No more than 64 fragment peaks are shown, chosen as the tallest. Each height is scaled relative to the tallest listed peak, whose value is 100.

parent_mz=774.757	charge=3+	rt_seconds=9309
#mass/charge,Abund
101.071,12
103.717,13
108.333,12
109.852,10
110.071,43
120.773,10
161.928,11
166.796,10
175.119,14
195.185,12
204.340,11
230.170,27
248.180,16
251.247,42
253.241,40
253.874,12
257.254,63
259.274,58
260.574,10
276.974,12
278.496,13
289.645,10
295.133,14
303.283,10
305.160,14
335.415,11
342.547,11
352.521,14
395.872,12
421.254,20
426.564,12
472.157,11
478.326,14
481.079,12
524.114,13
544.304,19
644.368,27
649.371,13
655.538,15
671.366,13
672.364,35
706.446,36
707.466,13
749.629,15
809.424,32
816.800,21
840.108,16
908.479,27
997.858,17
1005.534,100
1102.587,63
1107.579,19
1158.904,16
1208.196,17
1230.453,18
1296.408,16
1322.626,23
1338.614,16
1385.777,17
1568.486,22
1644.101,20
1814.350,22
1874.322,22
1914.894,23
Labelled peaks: y1+ +R (175.119), y3+ +VF (421.254), y5+ +ID (649.371), y8+ +GTT (908.479), y9+ +P (1005.534), y10+ +P (1102.587), y13+ +GLL (1385.777), b2+ +[+229.1629]-WQ (544.304), b3+ +Q (672.364), b4+ +H (809.424), b7+ +QGL (1107.579), y2-NH3+ (305.160), a3+ (644.368), Imm-Q (101.071), Imm-H (110.071), intact tag (230.170)
Leading candidate: [+229.1629]-WQQHQGLLPPGTTIDVFR (confidence 99%)
Modified residues: a TMT 6/10/11-plex tag on the N-terminus | Theoretical neutral mass: 2321.2483 Da | Matched intensity: 36% | Bonds covered: 11 of 17 | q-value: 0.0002 | Protein match: WD40 repeat-containing protein SMU1 (MGAL_10B051320, A0A8B6H1G0) | Protein positions: 171-188 | Protein's organism: Mytilus galloprovincialis | Measured neutral mass: 2321.249 Da

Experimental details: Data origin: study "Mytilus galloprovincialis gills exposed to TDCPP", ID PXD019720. The sample material stems from Mytilus galloprovincialis. The sample: run type: fraction series; material: gills; mixed conditions: control, solvent control (acetone) and TDCPP 10 µg/L at 7 and 28 days; extract: high pH reversed-phase peptide fraction; fraction: fraction 7. Proteins were proteolysed with trypsin. The spectra were recorded on LTQ Orbitrap Elite.